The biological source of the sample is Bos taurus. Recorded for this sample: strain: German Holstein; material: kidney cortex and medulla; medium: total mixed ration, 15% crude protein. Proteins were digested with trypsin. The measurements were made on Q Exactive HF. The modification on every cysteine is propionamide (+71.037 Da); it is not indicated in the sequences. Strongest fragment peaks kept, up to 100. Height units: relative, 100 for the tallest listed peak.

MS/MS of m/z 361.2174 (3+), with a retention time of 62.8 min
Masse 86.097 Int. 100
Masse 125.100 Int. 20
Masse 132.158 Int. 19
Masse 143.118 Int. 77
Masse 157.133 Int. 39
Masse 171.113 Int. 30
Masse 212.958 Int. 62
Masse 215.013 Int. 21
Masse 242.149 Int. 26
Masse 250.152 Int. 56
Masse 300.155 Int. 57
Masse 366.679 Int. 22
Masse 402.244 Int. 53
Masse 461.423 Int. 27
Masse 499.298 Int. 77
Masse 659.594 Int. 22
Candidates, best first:
  AVAIDLPGLGR	0.90
Modifications: none
Mass error: +1.1 ppm
Intensity explained: 67%
Protein's organism: Bos taurus
Observed mass: 1080.630 Da
Identified fragments: y4+ 402.244 | y5+ 499.298 | y5++ 250.152 | b2+ 171.113 | b3+ 242.149 | a2+ 143.118 | internal AID 300.155 | imm. L/I 86.097